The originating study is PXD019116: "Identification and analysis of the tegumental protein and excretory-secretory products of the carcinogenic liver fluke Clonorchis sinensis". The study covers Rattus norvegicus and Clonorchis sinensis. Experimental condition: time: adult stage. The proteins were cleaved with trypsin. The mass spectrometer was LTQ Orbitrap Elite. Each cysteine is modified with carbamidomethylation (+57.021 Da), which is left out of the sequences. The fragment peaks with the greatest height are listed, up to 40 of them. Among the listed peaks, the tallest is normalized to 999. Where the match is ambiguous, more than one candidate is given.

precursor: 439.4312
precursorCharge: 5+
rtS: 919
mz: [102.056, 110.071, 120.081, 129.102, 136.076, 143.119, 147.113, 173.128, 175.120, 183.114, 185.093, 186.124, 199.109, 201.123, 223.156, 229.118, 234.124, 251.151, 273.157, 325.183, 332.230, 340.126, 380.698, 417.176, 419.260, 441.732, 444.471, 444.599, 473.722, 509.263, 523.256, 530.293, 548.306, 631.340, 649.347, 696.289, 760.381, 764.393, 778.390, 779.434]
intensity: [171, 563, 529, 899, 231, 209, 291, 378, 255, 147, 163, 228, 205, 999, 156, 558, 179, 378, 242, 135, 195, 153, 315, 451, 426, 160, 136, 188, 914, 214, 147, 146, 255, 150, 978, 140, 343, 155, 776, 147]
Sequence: LHENLSHDVVATVETESGKK, highly likely, 90%
Mass error: +5.6 ppm
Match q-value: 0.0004
Protein match: Voltage-dependent anion channel protein 2 (CLF_102045, H2KPI5)
Protein positions: 88-107
Taxon: Clonorchis sinensis
Precursor neutral mass: 2192.120 Da
Stretches of unproven order: L1-H2, E3-D8, V10-V13, G18-K19
Explained peaks: 102.056 [E immonium], 110.071 [H immonium], 129.102 [y1-18], 147.113 [y1], 173.128 [internal LS-28], 183.114 [internal LS-18], 186.124 [internal GK], 201.123 [internal LS], 223.156 [a2], 229.118 [internal VE], 251.151 [b2], 273.157 [internal SGK], 325.183 [y6^2+], 332.230 [y3], 340.126 [internal SHD], 380.698 [y7-18^2+], 419.260 [y4], 473.722 [b8^2+], 523.256 [b9^2+], 530.293 [y5-18], 548.306 [y5], 631.340 [y6-18], 649.347 [y6], 760.381 [y7-18], 778.390 [y7]